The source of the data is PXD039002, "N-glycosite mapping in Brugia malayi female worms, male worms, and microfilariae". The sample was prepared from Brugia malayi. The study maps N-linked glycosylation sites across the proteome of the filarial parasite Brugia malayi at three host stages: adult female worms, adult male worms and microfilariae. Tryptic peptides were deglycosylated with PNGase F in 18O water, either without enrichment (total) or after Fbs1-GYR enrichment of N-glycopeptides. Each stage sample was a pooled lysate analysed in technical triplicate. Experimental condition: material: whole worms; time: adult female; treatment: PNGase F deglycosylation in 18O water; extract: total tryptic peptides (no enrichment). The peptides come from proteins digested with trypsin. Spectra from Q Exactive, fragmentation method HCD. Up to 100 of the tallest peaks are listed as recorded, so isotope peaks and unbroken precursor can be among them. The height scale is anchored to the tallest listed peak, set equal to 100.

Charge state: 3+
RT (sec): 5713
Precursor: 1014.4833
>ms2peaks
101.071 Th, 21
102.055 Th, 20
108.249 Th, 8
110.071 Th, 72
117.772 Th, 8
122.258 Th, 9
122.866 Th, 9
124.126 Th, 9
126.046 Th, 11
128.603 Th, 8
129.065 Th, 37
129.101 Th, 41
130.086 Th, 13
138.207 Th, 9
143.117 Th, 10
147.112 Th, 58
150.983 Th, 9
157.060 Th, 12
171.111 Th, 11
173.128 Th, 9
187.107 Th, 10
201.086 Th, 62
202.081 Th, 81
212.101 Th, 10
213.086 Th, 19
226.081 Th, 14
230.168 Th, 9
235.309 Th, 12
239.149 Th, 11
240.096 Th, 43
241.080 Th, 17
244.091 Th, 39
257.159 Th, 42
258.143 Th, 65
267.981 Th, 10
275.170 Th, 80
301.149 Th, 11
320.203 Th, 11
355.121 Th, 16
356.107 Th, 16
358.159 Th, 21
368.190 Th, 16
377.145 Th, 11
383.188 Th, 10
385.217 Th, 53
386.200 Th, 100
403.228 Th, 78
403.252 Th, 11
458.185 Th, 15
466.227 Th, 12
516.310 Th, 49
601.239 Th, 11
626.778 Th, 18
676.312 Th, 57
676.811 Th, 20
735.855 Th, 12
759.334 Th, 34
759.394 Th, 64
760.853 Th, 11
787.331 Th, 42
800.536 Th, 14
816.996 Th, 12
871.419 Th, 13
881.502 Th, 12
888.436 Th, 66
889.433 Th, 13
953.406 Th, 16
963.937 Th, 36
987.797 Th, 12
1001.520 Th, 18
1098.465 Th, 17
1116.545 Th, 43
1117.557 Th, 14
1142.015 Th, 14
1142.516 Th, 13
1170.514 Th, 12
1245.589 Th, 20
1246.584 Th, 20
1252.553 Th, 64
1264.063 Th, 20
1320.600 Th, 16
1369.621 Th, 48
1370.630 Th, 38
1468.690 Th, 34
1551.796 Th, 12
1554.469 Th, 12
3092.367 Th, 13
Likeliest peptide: SNVDYAHPDVATVVAEQEDLENELQQK (confidence 99%)
Chemical formula: C129H201N35O50 | Calculated mass: 3040.4262 Da | Taxon: Brugia malayi
Fragment matches: y1 147.112 | y2 275.170 | y3 403.228 | y4 516.310 | y6 759.394 | y7 888.436 | y8 1001.520 | y9 1116.545 | y10 1245.589 | b2 202.081 | b3 301.149 | b7 787.331 | b13 1369.621 | b14 1468.690 | b21(2+) 1142.015 | y1-H2O 129.101 | y1-NH3 130.086 | y2-H2O 257.159 | y2-NH3 258.143 | y3-H2O 385.217 | y3-NH3 386.200 | b12-H2O 1252.553 | b12-H2O(2+) 626.778 | b13-H2O(2+) 676.312 | a7 759.334 | VA-CO internal 143.117 | VA internal 171.111 | AE internal 201.086 | PD internal 213.086 | EN-H2O internal 226.081 | EN internal 244.091 | EDL internal 358.159 | PDVA internal 383.188 | AEQE internal 458.185 | imm Q 101.071 | imm E 102.055 | imm H 110.071 | b13-H2O(2+)+i 676.811 | y7+i 889.433 | y9+i 1117.557 | b21(2+)+i 1142.516 | y10+i 1246.584 | b13+i 1370.630